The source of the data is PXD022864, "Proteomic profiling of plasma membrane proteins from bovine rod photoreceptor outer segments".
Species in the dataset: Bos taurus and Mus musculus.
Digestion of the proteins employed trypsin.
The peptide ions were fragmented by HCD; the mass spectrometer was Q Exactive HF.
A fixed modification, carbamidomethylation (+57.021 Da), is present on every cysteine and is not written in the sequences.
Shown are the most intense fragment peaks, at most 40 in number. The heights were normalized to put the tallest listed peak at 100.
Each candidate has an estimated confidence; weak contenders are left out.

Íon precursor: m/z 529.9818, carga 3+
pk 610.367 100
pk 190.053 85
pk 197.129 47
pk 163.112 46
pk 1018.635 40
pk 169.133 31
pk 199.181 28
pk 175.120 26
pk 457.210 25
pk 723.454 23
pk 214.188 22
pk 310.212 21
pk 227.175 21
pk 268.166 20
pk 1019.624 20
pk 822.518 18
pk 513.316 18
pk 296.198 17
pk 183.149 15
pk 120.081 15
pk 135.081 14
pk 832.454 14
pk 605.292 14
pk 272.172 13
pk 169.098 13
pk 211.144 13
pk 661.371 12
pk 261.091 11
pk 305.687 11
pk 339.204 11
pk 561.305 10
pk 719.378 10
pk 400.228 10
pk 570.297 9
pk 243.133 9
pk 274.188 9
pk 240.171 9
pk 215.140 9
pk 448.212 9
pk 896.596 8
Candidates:
#1 [+42.0106]-M[+15.9949]APVLPVVLPLQPR [0.99]
Modifications: acetylation on the N-terminus and oxidation on M1
Molecular formula: C74H126N18O18S
Precursor mass error: +1.1 ppm
Backbone bonds with an ion: 11 of 13
Protein's organism: Mus musculus
Annotation:
pk 610.367 100 [y5]
pk 190.053 85 [b1]
pk 197.129 47 [internal-PV]
pk 163.112 46 [unassigned]
pk 1018.635 40 [y9]
pk 169.133 31 [internal-PV-CO]
pk 199.181 28 [unassigned]
pk 175.120 26 [y1]
pk 457.210 25 [b4]
pk 723.454 23 [y6]
pk 214.188 22 [unassigned]
pk 310.212 21 [internal-PVL]
pk 227.175 21 [unassigned]
pk 268.166 20 [internal-APV]
pk 1019.624 20 [unassigned]
pk 822.518 18 [y7]
pk 513.316 18 [y4]
pk 296.198 17 [internal-PVV]
pk 183.149 15 [internal-LP-CO]
pk 120.081 15 [unassigned]
pk 135.081 14 [unassigned]
pk 832.454 14 [unassigned]
pk 605.292 14 [unassigned]
pk 272.172 13 [y2]
pk 169.098 13 [internal-AP]
pk 211.144 13 [internal-LP]
pk 661.371 12 [unassigned]
pk 261.091 11 [b2]
pk 305.687 11 [y5(2+)]
pk 339.204 11 [internal-PLQ]
pk 561.305 10 [unassigned]
pk 719.378 10 [unassigned]
pk 400.228 10 [y3]
pk 570.297 9 [b5]
pk 243.133 9 [unassigned]
pk 274.188 9 [unassigned]
pk 240.171 9 [unassigned]
pk 215.140 9 [unassigned]
pk 448.212 9 [unassigned]
pk 896.596 8 [unassigned]